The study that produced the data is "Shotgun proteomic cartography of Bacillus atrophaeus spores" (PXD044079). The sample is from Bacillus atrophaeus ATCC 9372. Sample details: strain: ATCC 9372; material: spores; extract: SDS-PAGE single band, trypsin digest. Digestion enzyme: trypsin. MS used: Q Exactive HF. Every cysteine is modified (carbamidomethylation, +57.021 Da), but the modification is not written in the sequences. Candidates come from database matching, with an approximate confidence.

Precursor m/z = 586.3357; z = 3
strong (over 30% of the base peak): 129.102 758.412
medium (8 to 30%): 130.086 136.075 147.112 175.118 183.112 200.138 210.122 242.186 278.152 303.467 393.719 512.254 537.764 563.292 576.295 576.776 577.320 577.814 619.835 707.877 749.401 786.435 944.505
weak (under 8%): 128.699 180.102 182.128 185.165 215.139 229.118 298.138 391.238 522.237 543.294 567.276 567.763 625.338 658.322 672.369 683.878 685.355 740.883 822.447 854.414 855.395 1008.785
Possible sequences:
1. IKTAGLNHRDLFLMK (0.99)
Error: +2.0 ppm
Cleavages seen: 7 of 14
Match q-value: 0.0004
Observed mass: 1755.985 Da
Fragment assignments:
ion	m/z
y_1-H2O	129.10
y_13^2	758.41
y_1	147.11
y_1-NH3	130.09
y_2	278.15
y_6-NH3	749.40
y_12^2	707.88
b_2	242.19
b_12^2	683.88
y_11^2	672.37
y_14^2	822.45
y_3	391.24